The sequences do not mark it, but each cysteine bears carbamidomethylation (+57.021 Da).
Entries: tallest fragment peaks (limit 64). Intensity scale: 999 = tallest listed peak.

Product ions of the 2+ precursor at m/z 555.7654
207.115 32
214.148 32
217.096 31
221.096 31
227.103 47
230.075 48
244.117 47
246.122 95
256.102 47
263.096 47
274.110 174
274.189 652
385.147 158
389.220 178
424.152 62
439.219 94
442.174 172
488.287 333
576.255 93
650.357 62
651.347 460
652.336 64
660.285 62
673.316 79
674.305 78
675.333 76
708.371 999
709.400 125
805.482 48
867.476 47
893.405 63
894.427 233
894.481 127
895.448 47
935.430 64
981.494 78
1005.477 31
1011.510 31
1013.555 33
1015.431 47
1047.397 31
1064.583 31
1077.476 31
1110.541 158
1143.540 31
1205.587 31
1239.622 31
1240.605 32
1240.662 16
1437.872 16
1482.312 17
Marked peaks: y2 +VR at 274.189, y3 +D at 389.220, y4 +V at 488.287, y5 +Y at 651.347, y6 +G at 708.371, y8 +SW at 981.494, y7-NH3(2+) at 439.219, b3-H2O at 385.147, b4-H2O at 442.174
Peptide call: ESWGYVDVR
Confidence: 99%
Modified residues: none | Cleavages seen: 6 of 8 | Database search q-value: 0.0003 | Neutral mass: 1109.516 Da

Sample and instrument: Origin (species): Oncorhynchus mykiss. Experimental condition: material: posterior intestinal mucosa; treatment: Yersinia ruckeri biotype 2 (A7959-11) bath exposure; time: 3 days post exposure; extract: FASP tryptic digest. Protein digestion was performed with trypsin. Tandem mass spectra were obtained on TripleTOF 5600.